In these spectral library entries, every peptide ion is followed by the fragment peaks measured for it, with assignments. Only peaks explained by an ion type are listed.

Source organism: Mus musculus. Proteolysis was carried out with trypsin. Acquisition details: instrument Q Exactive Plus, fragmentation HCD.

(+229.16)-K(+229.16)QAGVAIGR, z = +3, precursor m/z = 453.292
(112.087, 15) [Imm-R-NH3],(158.092, 30) [y1-NH3],(175.118, 79) [y1],
(215.113, 18) [y2-NH3],(228.133, 8) [int AGV],(230.169, 100) [intact tag],
(232.139, 10) [y2],(294.216, 18) [b1^2+],(345.222, 8) [y3],
(358.245, 22) [b2^2+],(393.763, 12) [b3^2+],(416.257, 11) [y4],
(422.275, 47) [b4^2+],(447.617, 11) [prec-NH3^3+],(471.808, 53) [b5^2+],
(507.327, 95) [b6^2+],(563.869, 11) [b7^2+],(572.350, 19) [y6],
(592.381, 15) [b8^2+],(643.385, 18) [y7],(771.443, 20) [y8]
ID confidence: 99%